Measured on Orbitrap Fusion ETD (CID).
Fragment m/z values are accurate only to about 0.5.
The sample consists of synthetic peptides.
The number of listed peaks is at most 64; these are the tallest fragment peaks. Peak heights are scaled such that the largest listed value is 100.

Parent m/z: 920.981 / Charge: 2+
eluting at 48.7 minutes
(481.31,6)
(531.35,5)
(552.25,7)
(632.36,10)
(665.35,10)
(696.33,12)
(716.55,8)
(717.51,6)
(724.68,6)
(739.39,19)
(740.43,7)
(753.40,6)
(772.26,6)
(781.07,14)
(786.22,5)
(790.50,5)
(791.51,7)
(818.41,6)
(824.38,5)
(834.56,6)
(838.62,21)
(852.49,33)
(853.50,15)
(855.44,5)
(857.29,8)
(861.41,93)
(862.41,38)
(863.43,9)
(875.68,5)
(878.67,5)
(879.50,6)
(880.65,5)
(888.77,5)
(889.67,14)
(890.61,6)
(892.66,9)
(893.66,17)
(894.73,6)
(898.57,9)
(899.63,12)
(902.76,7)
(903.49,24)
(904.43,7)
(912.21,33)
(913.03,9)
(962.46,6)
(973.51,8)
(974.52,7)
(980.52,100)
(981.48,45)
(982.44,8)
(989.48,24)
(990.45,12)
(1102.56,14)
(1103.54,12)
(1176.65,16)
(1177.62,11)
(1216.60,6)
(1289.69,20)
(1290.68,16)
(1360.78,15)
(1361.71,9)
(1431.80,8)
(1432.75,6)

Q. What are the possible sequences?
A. THTSQAILQPVLAAEDF
Chance of being right: 99%
Alternative assignments: none close

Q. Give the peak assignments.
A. b9 980.52, y8 861.41, b9 13C 981.48, y8 13C 862.41, precursor-H2O 2+ 912.21, b8 852.49, y9 989.48, b16 2+ 838.62, b12 1289.69, b7 739.39, b12 13C 1290.68, b11 1176.65, b8 13C 853.50, b13 1360.78, b15 2+ 781.07, y10 1102.56, y9 13C 990.45, y10 13C 1103.54, b11 13C 1177.62, y6 665.35, b13 13C 1361.71, b14 1431.80, b14 2+ 716.55, b7 13C 740.43, y5 552.25, b8-H2O 834.56, b14 13C 1432.75, b9-H2O 962.46, y4 481.31

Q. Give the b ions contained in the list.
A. b7, b8, b9, b11, b12, b13, b14, b15 and b16.

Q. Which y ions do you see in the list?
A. y4, y5, y6, y8, y9 and y10.